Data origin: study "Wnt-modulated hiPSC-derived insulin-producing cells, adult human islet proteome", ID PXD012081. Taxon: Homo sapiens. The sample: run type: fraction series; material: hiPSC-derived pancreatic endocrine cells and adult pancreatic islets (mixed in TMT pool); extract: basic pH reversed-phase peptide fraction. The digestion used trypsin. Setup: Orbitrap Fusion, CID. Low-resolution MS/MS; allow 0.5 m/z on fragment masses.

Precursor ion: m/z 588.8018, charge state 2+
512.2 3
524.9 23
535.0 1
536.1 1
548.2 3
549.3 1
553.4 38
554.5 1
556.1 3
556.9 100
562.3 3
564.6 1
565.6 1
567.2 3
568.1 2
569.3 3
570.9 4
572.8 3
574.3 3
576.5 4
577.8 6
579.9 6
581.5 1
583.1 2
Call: [+229.1629]-M[+15.9949]M[+15.9949]YLTTR
Reliability: possible, 60%
Measured neutral mass: 1175.589 Da
Peak assignments: none made